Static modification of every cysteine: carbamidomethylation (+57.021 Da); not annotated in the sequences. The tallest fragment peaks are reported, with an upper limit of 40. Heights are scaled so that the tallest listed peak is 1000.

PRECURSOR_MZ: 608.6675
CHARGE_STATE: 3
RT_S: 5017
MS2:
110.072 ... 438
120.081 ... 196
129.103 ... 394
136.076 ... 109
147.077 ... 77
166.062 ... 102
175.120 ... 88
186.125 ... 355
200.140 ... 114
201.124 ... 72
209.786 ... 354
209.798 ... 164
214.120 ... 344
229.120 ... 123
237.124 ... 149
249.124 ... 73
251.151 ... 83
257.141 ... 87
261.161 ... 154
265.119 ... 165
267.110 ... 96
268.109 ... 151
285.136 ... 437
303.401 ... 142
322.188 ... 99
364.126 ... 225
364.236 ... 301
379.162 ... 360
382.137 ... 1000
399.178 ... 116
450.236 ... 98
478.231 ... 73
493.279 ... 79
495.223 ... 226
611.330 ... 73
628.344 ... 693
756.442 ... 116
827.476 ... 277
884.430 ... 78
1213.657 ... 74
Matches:
1. FHNVLGDTIAKPEQVR (0.99)
PTMs: none
Elemental formula: C81H130N24O24
Calculated monoisotopic mass: 1822.9690 Da
Intensity explained: 32%
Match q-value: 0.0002
Source protein: Probable 2-oxoadipate dehydrogenase complex component E1 homolog (Oadh, Q9VA02)
Termini: one end was not made by the enzyme
Order not fixed by the main ion series: F1-H2, V4-L5, G6-T8, P12-V15
Annotation: 110.072 immonium H; 120.081 immonium F; 175.120 y1; 257.141 a2; 285.136 b2; 399.178 b3; 611.330 b5; 628.344 y5; 756.442 y6; 827.476 y7; 884.430 b8; 1213.657 y11

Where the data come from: Organism(s): Drosophila melanogaster. Proteolytic enzyme: trypsin. Precursors were fragmented using HCD.